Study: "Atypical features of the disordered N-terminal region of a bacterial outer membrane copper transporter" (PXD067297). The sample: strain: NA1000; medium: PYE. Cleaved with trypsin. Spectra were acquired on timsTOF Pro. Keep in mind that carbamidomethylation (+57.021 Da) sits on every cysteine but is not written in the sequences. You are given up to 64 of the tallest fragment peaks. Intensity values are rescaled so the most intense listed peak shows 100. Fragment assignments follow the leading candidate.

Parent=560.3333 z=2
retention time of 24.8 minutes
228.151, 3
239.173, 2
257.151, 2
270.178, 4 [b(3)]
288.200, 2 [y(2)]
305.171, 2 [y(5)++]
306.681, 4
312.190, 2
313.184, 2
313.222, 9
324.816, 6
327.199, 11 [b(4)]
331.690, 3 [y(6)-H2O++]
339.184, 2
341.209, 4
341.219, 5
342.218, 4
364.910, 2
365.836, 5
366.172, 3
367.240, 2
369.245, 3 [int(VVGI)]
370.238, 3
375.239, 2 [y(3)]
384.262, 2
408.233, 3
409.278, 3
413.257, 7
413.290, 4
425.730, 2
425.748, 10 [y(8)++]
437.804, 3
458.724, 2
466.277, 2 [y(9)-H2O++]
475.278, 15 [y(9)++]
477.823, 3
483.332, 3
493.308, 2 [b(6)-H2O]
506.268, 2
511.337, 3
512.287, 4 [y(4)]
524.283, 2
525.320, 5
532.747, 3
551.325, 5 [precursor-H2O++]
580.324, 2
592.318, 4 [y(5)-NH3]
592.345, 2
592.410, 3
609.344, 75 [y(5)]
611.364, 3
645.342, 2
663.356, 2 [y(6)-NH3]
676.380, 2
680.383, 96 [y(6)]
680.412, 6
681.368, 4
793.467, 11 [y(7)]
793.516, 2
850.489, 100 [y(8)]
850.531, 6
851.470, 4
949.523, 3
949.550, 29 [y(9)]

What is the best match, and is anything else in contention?
AVVGIAPHSLR (secure, 99%)

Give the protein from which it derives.
N-formimino-L-glutamate deiminase (CCNA_01012, A0A0H3C6Y1), residues 208 to 218.

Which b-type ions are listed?
b3 and b4.